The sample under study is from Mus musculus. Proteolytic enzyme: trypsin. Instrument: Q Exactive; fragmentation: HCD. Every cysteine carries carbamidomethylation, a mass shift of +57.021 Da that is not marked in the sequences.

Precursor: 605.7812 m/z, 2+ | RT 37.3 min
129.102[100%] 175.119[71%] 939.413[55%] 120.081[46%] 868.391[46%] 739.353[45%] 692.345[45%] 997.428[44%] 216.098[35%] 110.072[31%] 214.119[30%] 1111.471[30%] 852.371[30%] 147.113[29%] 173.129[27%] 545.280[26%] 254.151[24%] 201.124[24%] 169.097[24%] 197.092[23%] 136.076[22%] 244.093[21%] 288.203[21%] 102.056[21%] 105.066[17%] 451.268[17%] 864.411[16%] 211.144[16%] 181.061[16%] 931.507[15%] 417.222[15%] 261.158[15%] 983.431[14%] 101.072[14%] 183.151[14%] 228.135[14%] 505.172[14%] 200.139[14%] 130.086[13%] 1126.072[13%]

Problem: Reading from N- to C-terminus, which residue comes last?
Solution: Arginine (R).

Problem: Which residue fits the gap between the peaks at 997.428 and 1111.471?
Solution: The gap is 114.043, which matches asparagine (N), residue mass 114.043.

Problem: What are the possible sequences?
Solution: VNEECQYLR
Estimated probability: 99%

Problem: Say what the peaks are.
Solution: 101.072 imm. Q | 102.056 imm. E | 136.076 imm. Y | 175.119 y1 | 197.092 b2-17 | 214.119 b2 | 288.203 y2 | 451.268 y3 | 739.353 y5 | 868.391 y6 | 997.428 y7 | 1111.471 y8